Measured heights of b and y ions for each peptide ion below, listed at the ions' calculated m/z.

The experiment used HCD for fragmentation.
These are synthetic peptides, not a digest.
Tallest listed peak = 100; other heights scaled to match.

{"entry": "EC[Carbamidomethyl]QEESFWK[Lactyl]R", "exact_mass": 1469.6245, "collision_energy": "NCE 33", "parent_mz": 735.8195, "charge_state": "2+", "mass_to_charge": [175.119, 375.235, 561.314, 708.383, 795.415, 924.457, 1053.500, 1181.559], "I": [57, 36, 55, 47, 100, 95, 77, 58], "assignment": ["y1", "y2", "y3", "y4", "y5", "y6", "y7", "y8"]}

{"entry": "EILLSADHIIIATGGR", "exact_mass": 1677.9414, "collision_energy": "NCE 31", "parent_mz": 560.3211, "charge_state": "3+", "mass_to_charge": [145.085, 175.119, 232.140, 243.134, 287.669, 289.162, 356.218, 390.210, 440.232, 461.247, 469.283, 526.796, 562.315, 574.331, 605.831, 645.377, 662.373, 687.415, 718.915, 742.398, 800.499, 879.457, 937.558, 1210.654], "I": [2, 67, 7, 72, 4, 28, 17, 32, 7, 66, 40, 11, 18, 50, 83, 15, 100, 72, 25, 8, 36, 3, 10, 3], "assignment": ["y3++", "y1", "y2", "b2", "y6++", "y3", "b3", "y4", "b8++", "y5", "y9++", "y10++", "y11++", "y6", "y12++", "b12++", "y13++", "y7", "y14++", "b7", "y8", "b8", "y9", "y12"]}

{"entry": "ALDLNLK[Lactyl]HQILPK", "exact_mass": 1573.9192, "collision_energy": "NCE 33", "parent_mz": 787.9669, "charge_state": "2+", "mass_to_charge": [147.113, 185.128, 244.166, 300.155, 357.250, 413.239, 468.287, 470.334, 527.282, 553.304, 581.851, 598.392, 638.393, 640.366, 695.906, 735.451, 752.448, 840.483, 935.567, 977.541, 1048.651, 1105.600, 1162.694, 1218.684, 1275.778, 1331.768, 1390.805], "I": [21, 18, 100, 42, 16, 3, 2, 3, 6, 5, 3, 7, 3, 6, 6, 21, 2, 5, 16, 15, 10, 30, 16, 20, 5, 27, 8], "assignment": ["y1", "b2", "y2", "b3", "y3", "b4", "y7++", "y4", "b5", "b9++", "y9++", "y5", "y10++", "b6", "y11++", "y6", "y12++", "b7", "y7", "b8", "y8", "b9", "y9", "b10", "y10", "b11", "y11"]}

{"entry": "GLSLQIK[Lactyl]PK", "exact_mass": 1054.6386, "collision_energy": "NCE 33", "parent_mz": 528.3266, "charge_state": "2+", "mass_to_charge": [147.113, 171.113, 244.166, 258.145, 371.229, 444.282, 499.287, 557.366, 612.372, 685.424, 909.540], "I": [34, 2, 3, 2, 37, 87, 13, 20, 4, 100, 3], "assignment": ["y1", "b2", "y2", "b3", "b4", "y3", "b5", "y4", "b6", "y5", "b8"]}

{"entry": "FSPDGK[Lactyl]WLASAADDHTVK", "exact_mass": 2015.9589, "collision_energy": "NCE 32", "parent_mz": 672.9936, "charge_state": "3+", "mass_to_charge": [147.113, 235.108, 242.648, 246.181, 347.229, 357.674, 393.193, 428.712, 472.228, 484.288, 502.248, 507.746, 537.766, 564.288, 599.315, 652.320, 704.325, 714.342, 785.379, 785.897, 843.410, 856.416, 890.404, 891.936, 935.934, 943.448, 1014.485, 1127.569, 1313.648], "I": [81, 98, 3, 14, 8, 27, 24, 17, 41, 36, 3, 35, 2, 7, 26, 5, 4, 41, 100, 7, 7, 64, 13, 35, 15, 75, 99, 36, 57], "assignment": ["y1", "b2", "y4++", "y2", "y3", "y6++", "y7++", "y8++", "y9++", "y4", "b8++", "y10++", "b9++", "y11++", "y5", "b12++", "b6", "y6", "y7", "y14++", "y15++", "y8", "b7", "y16++", "b17++", "y9", "y10", "y11", "y12"]}

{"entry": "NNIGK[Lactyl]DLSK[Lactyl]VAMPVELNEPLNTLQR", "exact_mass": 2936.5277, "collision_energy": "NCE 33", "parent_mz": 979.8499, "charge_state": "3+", "mass_to_charge": [175.119, 229.093, 300.161, 303.178, 342.177, 416.262, 599.315, 631.352, 708.364, 714.342, 744.436, 761.915, 827.426, 827.435, 841.489, 914.458, 970.532, 1084.575, 1097.557, 1114.574, 1197.659, 1284.679, 1298.686, 1326.701, 1522.822], "I": [31, 24, 7, 5, 19, 7, 7, 16, 11, 7, 7, 15, 8, 8, 100, 9, 27, 57, 8, 13, 23, 10, 8, 30, 54], "assignment": ["y1", "b2", "b5++", "y2", "b3", "y3", "b5", "y5", "b12++", "b6", "y6", "y13++", "b7", "y14++", "y7", "b8", "y8", "y9", "b19++", "b9", "y10", "b11", "y22++", "y11", "y13"]}

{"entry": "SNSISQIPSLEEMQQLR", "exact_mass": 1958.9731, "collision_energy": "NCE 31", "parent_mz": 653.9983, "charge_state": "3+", "mass_to_charge": [175.119, 202.082, 288.203, 289.114, 338.184, 402.198, 416.262, 467.227, 489.230, 523.769, 544.320, 567.285, 615.811, 617.289, 672.353, 675.361, 730.373, 736.382, 779.898, 804.403, 827.426, 914.458, 933.446, 1027.542, 1046.530, 1133.562, 1156.584, 1230.615, 1285.627, 1558.789], "I": [100, 27, 13, 12, 2, 19, 22, 8, 10, 1, 21, 8, 8, 5, 15, 29, 9, 4, 1, 48, 1, 3, 31, 2, 7, 14, 1, 23, 2, 1], "assignment": ["y1", "b2", "y2", "b3", "y5++", "b4", "y3", "y7++", "b5", "y8++", "y4", "y9++", "y10++", "b6", "y11++", "y5", "b7", "y12++", "y13++", "y6", "b8", "b9", "y7", "b10", "y8", "y9", "b11", "y10", "b12", "y13"]}

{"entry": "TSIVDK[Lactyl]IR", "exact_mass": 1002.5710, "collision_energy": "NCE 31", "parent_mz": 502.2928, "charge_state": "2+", "mass_to_charge": [175.119, 189.087, 288.203, 302.177, 358.695, 401.239, 415.237, 451.769, 516.266, 603.346, 716.383, 829.467], "I": [25, 1, 100, 1, 1, 32, 1, 1, 5, 54, 22, 1], "assignment": ["y1", "b2", "y2", "y4++", "b6++", "b4", "b7++", "y7++", "b5", "y4", "b6", "b7"]}

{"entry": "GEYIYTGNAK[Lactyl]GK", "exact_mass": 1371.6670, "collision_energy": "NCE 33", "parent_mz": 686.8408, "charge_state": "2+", "mass_to_charge": [147.113, 187.071, 204.134, 350.135, 404.250, 475.287, 646.352, 747.400, 910.463, 1023.547], "I": [51, 27, 24, 69, 28, 10, 38, 56, 100, 22], "assignment": ["y1", "b2", "y2", "b3", "y3", "y4", "y6", "y7", "y8", "y9"]}

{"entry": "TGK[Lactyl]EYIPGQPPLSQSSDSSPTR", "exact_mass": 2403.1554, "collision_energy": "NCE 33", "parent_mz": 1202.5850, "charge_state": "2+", "mass_to_charge": [159.076, 175.119, 359.193, 373.219, 460.251, 488.235, 547.283, 631.305, 651.298, 662.310, 679.831, 749.342, 764.383, 820.897, 836.374, 1046.515, 1051.465, 1164.549, 1261.602, 1358.655, 1543.735, 1640.787, 1753.871, 1916.935], "I": [1, 2, 26, 4, 4, 19, 23, 2, 23, 2, 16, 3, 9, 6, 5, 4, 9, 2, 11, 79, 5, 100, 3, 3], "assignment": ["b2", "y1", "b3", "y3", "y4", "b4", "y5", "y12++", "b5", "y6", "y13++", "y7", "b6", "y16++", "y8", "b9", "y10", "y11", "y12", "y13", "y15", "y16", "y17", "y18"]}

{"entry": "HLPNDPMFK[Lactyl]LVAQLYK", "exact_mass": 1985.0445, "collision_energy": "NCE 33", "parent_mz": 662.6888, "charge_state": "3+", "mass_to_charge": [147.113, 251.150, 289.140, 310.176, 337.666, 361.216, 423.260, 462.246, 551.319, 576.779, 577.273, 591.350, 622.356, 633.321, 674.326, 721.424, 805.366, 834.508, 952.435, 1034.625, 1152.551, 1181.693, 1265.635], "I": [27, 53, 5, 44, 17, 2, 24, 10, 21, 18, 100, 4, 71, 7, 23, 75, 52, 83, 42, 46, 37, 33, 14], "assignment": ["y1", "b2", "b5++", "y2", "b6++", "y6++", "y3", "b4", "y4", "b9++", "b5", "y9++", "y5", "b10++", "b6", "y6", "b7", "y7", "b8", "y8", "b9", "y9", "b10"]}

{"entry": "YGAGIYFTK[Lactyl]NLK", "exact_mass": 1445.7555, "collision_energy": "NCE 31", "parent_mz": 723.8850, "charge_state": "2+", "mass_to_charge": [147.113, 221.092, 260.197, 292.129, 349.151, 374.240, 462.235, 574.356, 578.324, 594.290, 613.843, 625.298, 675.404, 822.472, 985.535, 1098.619, 1155.641, 1226.678, 1283.699], "I": [49, 84, 12, 15, 30, 18, 7, 14, 27, 11, 4, 4, 37, 43, 100, 3, 30, 8, 16], "assignment": ["y1", "b2", "y2", "b3", "b4", "y3", "b5", "y4", "y9++", "b10++", "y10++", "b6", "y5", "y6", "y7", "y8", "y9", "y10", "y11"]}